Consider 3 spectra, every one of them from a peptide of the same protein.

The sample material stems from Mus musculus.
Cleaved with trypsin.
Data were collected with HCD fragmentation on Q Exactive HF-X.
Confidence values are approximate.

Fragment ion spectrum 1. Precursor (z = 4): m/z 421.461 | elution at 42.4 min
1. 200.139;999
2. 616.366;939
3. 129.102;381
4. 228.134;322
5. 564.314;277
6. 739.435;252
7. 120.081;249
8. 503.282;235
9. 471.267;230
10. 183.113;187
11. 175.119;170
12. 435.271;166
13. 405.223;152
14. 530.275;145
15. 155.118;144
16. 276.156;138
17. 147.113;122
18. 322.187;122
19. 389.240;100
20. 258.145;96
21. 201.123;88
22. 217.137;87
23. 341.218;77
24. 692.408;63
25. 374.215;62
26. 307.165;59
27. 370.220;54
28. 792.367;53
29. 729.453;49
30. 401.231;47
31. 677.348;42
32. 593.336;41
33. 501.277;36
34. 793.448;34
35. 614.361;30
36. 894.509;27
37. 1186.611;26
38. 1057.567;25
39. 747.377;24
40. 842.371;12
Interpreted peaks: 175.119 y1 | 322.187 y2 | 435.271 y3 | 564.314 y4 | 692.408 y5 | 894.509 y7 | 1057.567 y8 | 1186.611 y9 | 217.137 a2 | 120.081 imm. F
Putative peptide: MLDHEYTTKEIFR
Estimated confidence: 0.99
Further peaks fit a co-eluting peptide: RMLEFDPAQR/3 at m/z 421.55, with 374.215 y3 | 401.231 b3 | 471.267 y4 | 530.275 b4 | 677.348 b5 | 792.367 b6

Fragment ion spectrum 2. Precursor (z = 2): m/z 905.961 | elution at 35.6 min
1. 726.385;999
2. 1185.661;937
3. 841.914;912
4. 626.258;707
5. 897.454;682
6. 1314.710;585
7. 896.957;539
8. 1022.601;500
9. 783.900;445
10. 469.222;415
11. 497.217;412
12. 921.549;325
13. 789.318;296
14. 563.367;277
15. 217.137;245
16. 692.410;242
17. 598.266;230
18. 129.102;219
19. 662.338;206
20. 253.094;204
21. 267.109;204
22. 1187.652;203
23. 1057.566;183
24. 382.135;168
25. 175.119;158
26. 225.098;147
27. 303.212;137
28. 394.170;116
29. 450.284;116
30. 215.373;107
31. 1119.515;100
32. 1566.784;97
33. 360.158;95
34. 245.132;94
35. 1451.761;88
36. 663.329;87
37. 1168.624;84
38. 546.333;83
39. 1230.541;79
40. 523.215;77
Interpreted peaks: 303.212 y2 | 450.284 y3 | 563.367 y4 | 692.410 y5 | 921.549 y7 | 1022.601 y8 | 1185.661 y9 | 1314.710 y10 | 1451.761 y11 | 726.385 y11^2 | 1566.784 y12 | 783.900 y12^2 | 245.132 b2 | 360.158 b3 | 497.217 b4 | 626.258 b5 | 789.318 b6 | 1119.515 b9 | 129.102 y1-H2O | 546.333 y4-NH3 | 1168.624 y9-NH3 | 1230.541 b10-H2O | 217.137 a2 | 469.222 a4 | 598.266 a5 | 896.957 prec-H2O^2 | 897.454 prec-NH3^2 | 225.098 internal DH-CO | 253.094 internal DH | 267.109 internal HE | 382.135 internal DHE
Putative peptide: MLDHEYTTKEIFRK
Estimated confidence: 0.99

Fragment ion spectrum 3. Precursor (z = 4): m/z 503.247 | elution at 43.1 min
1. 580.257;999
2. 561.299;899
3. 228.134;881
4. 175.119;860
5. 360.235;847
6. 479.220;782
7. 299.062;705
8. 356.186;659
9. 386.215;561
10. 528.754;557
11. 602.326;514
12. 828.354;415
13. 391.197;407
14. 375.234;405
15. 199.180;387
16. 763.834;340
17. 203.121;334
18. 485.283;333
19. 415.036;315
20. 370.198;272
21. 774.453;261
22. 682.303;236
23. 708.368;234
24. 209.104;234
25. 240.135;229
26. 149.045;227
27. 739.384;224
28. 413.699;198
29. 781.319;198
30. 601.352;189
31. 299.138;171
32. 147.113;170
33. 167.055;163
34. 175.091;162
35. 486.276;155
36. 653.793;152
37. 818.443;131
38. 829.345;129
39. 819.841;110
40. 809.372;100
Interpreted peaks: 175.119 y1 | 356.186 y5^2 | 413.699 y6^2 | 479.220 y7^2 | 528.754 y8^2 | 580.257 y9^2 | 653.793 y10^2 | 682.303 y11^2 | 763.834 y12^2 | 828.354 y13^2 | 809.372 y6-NH3 | 819.841 y13-NH3^2 | 199.180 a2
Putative peptide: LLKEYGFCVMDNHRER
Estimated confidence: 0.99

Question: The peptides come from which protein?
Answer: DNA topoisomerase 1 (Top1, Q04750).

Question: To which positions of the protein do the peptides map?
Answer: MLDHEYTTKEIFR (265-277), MLDHEYTTKEIFRK (265-278), LLKEYGFCVMDNHRER (336-351).

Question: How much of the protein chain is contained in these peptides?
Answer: 30 of 767 residues (4%).